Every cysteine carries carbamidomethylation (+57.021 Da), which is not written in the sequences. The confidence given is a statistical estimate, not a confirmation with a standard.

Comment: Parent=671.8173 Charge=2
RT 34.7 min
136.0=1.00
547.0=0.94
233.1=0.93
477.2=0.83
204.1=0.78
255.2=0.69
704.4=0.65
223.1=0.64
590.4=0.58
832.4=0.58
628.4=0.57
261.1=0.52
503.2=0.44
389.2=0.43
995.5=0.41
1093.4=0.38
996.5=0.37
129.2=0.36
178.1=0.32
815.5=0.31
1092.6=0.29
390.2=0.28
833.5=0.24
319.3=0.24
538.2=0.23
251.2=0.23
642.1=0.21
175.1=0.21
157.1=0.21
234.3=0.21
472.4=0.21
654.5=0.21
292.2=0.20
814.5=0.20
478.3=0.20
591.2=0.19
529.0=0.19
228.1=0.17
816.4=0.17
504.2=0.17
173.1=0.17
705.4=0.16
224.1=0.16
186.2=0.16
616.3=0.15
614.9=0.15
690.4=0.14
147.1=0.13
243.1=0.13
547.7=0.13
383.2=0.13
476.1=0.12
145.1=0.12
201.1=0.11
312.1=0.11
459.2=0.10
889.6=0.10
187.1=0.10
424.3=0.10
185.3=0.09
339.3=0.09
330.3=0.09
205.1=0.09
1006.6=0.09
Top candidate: YSPYQNISADGK
ID confidence: high, 99%
Mods: none; Monoisotopic mass: 1341.6201 Da; Share of listed intensity explained: 47%; Bond coverage: 10 of 11; Source protein: Prolyl oligopeptidase family protein (MSMEG_0899, A0QQW4); Protein positions: 586-597; Protein's organism: Mycolicibacterium smegmatis; Precursor neutral mass: 1341.620 Da; Residues the ladder does not order: Y1-S2
Identified fragments: y1-H2O = 129.2 | y1 = 147.1 | y2-H2O = 186.2 | y2 = 204.1 | a2 = 223.1 | b2-H2O = 233.1 | b2 = 251.2 | y3 = 319.3 | y4 = 390.2 | y5-H2O = 459.2 | y5 = 477.2 | y5+i = 478.3 | y10^2 = 547.0 | y6 = 590.4 | y7 = 704.4 | y7+i = 705.4 | y8 = 832.4 | y8+i = 833.5 | y9 = 995.5 | b9-H2O = 1006.6 | y10 = 1092.6

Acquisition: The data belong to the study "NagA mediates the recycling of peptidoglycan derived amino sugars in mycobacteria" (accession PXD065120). The sample was sourced from Mycolicibacterium smegmatis. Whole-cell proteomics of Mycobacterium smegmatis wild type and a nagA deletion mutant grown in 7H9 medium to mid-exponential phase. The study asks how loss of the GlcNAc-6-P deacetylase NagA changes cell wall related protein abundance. Recorded for this sample: material: whole cells; medium: Middlebrook 7H9; time: mid-exponential phase (OD600 0.8); genotype: nagA deletion mutant. The peptides result from digestion with trypsin. Measurements were performed with Orbitrap Fusion as the instrument. Expect fragment mass errors of up to 0.5 m/z.